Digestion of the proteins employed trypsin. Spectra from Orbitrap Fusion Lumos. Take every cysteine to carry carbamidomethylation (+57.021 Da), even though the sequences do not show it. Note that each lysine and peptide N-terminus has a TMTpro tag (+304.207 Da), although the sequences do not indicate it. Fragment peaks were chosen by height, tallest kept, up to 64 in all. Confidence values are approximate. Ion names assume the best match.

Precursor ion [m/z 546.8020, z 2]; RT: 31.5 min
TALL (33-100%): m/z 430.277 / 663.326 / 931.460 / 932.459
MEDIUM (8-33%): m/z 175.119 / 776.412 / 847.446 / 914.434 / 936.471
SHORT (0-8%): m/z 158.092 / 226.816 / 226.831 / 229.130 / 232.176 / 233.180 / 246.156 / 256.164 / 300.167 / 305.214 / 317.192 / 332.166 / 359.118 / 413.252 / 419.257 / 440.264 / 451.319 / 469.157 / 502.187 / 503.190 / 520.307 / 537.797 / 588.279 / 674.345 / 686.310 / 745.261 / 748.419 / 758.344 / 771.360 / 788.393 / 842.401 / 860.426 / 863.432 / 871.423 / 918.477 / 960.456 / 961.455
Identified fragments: 175.119: y1, 246.156: y2, 317.192: y3, 430.277: y4, 674.345: y6, 419.257: b1, 663.326: b3, 776.412: b4, 847.446: b5, 918.477: b6, 158.092: y1-NH3, 229.130: y2-NH3, 300.167: y3-NH3, 413.252: y4-NH3, 520.307: a2, 748.419: a4, 537.797: parent-H2O++, 256.164: internal-IAA, 305.214: intact tag
Best hit: NEDIAAR
Reliability: confident, 99%
Modifications: only the fixed ones; Elemental formula: C39[13C]7H78N12[15N]2O16; Mass error: -0.1 ppm; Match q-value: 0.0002; Precursor neutral mass: 1091.589 Da; Residues the ladder does not order: E2-D3